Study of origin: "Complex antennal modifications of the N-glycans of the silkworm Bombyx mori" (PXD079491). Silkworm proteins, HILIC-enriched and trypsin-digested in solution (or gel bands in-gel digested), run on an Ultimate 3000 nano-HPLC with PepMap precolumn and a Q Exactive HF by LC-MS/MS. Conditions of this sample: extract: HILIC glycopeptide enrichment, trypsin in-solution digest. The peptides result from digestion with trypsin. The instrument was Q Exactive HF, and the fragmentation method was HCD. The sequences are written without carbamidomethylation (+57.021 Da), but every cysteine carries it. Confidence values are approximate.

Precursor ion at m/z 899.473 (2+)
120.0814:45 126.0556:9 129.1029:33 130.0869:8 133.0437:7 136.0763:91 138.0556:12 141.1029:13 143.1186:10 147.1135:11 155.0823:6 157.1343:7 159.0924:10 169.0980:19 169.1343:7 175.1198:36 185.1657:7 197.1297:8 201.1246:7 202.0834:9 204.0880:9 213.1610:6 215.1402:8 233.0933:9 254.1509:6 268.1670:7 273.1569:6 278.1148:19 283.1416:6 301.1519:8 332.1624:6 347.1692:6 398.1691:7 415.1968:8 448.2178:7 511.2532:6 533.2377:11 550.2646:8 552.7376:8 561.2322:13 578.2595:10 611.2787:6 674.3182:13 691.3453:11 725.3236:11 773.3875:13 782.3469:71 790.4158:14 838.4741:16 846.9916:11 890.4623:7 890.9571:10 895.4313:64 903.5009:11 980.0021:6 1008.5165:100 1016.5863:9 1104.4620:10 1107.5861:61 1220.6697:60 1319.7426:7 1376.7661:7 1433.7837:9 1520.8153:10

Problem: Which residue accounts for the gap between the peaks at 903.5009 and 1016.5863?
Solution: Gap 113.0854: leucine or isoleucine (L/I), residue mass 113.0841.

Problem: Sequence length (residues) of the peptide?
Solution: Length: 17 residues.

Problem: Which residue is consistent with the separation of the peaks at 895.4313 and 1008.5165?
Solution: The gap is 113.0852, which matches leucine or isoleucine (L/I), residue mass 113.0841.

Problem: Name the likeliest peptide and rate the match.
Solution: YNSGGVLVIIGNYTGDR
How sure: 0.99

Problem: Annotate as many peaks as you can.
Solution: y1 = 175.1198, y3 = 347.1692, y4 = 448.2178, y5 = 611.2787, y6 = 725.3236, y7 = 782.3469, y8 = 895.4313, y9 = 1008.5165, y10 = 1107.5861, y11 = 1220.6697, y12 = 1319.7426, y13 = 1376.7661, y14 = 1433.7837, y15 = 1520.8153, b2 = 278.1148, b6 = 578.2595, b7 = 691.3453, b8 = 790.4158, b9 = 903.5009, b10 = 1016.5863, b6-NH3 = 561.2322, b7-NH3 = 674.3182, b8-NH3 = 773.3875, a6 = 550.2646, precursor-H2O^2 = 890.4623, precursor-NH3^2 = 890.9571, int VL-CO = 185.1657, int NS = 202.0834, int VL = 213.1610, int SGGV = 301.1519, immonium Y = 136.0763